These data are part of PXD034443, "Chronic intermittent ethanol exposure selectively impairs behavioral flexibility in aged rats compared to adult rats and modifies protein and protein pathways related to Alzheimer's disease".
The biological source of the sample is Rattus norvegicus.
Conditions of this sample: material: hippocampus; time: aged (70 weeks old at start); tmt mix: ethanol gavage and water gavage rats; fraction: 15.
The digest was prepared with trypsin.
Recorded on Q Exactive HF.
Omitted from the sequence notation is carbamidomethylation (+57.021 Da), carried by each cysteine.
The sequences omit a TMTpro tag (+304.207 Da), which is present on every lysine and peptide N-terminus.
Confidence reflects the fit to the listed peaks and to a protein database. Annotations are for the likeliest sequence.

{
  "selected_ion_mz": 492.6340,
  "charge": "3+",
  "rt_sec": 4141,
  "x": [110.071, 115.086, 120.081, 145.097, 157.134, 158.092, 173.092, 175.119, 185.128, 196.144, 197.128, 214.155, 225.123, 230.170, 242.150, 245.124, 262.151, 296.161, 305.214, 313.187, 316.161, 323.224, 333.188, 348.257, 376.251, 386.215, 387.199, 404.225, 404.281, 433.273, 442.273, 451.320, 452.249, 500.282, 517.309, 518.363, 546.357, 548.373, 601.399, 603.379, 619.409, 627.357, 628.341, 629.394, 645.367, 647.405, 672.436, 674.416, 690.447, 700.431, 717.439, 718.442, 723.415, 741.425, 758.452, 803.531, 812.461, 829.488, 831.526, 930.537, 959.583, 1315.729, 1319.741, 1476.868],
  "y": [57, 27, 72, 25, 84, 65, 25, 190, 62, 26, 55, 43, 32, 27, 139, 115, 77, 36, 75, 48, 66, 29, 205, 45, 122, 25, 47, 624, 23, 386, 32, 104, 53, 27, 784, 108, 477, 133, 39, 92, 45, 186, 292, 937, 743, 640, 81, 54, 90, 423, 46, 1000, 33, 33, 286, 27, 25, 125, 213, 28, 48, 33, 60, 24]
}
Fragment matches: 175.119: y1, 262.151: y2, 333.188: y3, 404.225: y4, 517.309: y5, 645.367: y6, 758.452: y7, 829.488: y8, 930.537: y9, 376.251: b1, 433.273: b2, 546.357: b3, 647.405: b4, 718.442: b5, 831.526: b6, 959.583: b7, 158.092: y1-NH3, 245.124: y2-NH3, 316.161: y3-NH3, 386.215: y4-H2O, 387.199: y4-NH3, 500.282: y5-NH3, 627.357: y6-H2O, 628.341: y6-NH3, 741.425: y7-NH3, 812.461: y8-NH3, 629.394: b4-H2O, 700.431: b5-H2O, 348.257: a1, 518.363: a3, 619.409: a4, 690.447: a5, 803.531: a6, 145.097: internal TA-CO, 157.134: internal AL-CO, 173.092: internal TA, 185.128: internal AL, 214.155: internal LQ-CO, 242.150: internal LQ, 313.187: internal ALQ, 305.214: intact tag
Peptide call: AGLTALQLAASR
Estimated confidence: near certain
Theoretical neutral mass: 1474.8792 Da
Precursor error: +0.6 ppm
Share of listed intensity explained: 89%
Precursor neutral mass: 1474.880 Da
Order taken from the database: none